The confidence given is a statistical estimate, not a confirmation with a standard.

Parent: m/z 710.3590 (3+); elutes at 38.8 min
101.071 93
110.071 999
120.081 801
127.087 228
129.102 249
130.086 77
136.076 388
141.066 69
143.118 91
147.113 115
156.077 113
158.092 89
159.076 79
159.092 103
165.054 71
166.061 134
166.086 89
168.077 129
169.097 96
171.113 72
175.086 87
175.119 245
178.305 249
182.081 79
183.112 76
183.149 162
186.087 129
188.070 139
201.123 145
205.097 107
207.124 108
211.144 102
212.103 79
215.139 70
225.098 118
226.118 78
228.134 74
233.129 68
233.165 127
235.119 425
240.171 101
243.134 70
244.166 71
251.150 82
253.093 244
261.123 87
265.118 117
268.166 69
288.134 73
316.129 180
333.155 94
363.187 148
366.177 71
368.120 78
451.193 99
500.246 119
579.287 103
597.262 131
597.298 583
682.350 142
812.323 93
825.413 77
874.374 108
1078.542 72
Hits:
1. IFGVM(ox)K(carb)GAVDGGIEVPHSEK, probability 35%
Fragment annotation: 147.113 is y1 | 363.187 is y3 | 500.246 is y4 | 597.298 is y5 | 825.413 is y7 | 129.102 is y1-H2O | 130.086 is y1-NH3 | 579.287 is y5-H2O | 233.165 is a2 | 228.134 is int GAV | 451.193 is int PHSE | 110.071 is immonium H | 120.081 is immonium F

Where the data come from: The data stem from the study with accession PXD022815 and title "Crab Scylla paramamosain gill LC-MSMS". The sample analysed here came from Scylla paramamosain. Protease used: trypsin. Acquisition details: instrument Orbitrap Fusion Lumos, fragmentation HCD.